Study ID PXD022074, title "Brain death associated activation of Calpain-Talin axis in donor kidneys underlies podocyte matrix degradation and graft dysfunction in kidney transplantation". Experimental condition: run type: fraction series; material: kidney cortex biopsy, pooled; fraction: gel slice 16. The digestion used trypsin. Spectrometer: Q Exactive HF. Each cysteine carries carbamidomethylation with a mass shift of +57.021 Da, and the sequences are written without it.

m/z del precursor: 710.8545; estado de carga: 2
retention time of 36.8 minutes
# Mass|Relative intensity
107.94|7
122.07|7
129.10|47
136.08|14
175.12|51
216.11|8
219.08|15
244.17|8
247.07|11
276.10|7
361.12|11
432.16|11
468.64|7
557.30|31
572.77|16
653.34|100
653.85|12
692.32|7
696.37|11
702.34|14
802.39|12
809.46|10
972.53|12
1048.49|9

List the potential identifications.
1. DMNAYIRPSPTR (0.99)

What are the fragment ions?
136.08 [immonium Y], 175.12 [y1], 219.08 [a2], 247.07 [b2], 361.12 [b3], 432.16 [b4], 557.30 [y5], 653.34 [y11++], 696.37 [y6-NH3], 702.34 [precursor-NH3++], 809.46 [y7-NH3], 972.53 [y8-NH3], 1048.49 [b9]

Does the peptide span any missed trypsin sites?
No, none.

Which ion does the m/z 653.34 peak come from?
That peak, m/z 653.34, is y11++: the last 11 residues (MNAYIRPSPTR), charge 2+.

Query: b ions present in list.
b2, b3, b4 and b9.